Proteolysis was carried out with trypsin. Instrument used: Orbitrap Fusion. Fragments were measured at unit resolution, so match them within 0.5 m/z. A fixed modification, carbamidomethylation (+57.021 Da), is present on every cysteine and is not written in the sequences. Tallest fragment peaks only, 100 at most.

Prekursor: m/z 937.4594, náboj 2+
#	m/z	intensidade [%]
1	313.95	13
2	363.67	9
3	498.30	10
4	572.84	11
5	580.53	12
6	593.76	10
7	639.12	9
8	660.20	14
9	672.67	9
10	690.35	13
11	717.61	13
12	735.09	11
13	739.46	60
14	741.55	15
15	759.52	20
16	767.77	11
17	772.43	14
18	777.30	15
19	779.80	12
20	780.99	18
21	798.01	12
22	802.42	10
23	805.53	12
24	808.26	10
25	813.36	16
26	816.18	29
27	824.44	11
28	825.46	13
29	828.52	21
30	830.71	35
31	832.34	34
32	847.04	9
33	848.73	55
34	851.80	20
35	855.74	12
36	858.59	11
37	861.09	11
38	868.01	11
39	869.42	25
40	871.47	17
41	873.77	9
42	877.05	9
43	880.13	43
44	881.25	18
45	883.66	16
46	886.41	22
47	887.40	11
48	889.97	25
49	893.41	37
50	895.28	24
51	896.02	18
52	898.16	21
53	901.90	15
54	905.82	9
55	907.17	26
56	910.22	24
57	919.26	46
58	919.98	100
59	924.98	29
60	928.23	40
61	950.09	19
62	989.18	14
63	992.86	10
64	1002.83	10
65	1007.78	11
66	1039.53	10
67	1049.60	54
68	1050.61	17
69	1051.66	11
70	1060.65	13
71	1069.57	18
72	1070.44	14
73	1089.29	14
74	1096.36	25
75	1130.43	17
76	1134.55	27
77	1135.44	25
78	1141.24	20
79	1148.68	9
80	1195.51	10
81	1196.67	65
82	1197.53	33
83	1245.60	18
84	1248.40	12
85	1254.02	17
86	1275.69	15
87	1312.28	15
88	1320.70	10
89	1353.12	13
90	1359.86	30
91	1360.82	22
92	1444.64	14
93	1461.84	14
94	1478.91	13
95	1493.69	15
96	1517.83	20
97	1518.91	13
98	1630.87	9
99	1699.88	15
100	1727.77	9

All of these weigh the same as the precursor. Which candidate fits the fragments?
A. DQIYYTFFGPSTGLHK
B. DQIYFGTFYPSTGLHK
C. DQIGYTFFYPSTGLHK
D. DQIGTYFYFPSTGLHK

Answer: D
Count the b and y ions that match: 8 for A, 10 for B, 11 for C and 13 for D.

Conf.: 99%
Labelled peaks: [(739.46, "y7"), (886.41, "y8"), (1049.60, "y9"), (1196.67, "y10"), (1359.86, "y11"), (1517.83, "y13"), (759.52, "y13^2"), (1630.87, "y14"), (816.18, "y14^2"), (880.13, "y15^2"), (825.46, "b7"), (1727.77, "b15"), (498.30, "b5-17"), (808.26, "b7-17"), (928.23, "p-18^2"), (887.40, "y8+i"), (1050.61, "y9+i"), (1197.53, "y10+i"), (1360.82, "y11+i"), (1518.91, "y13+i")]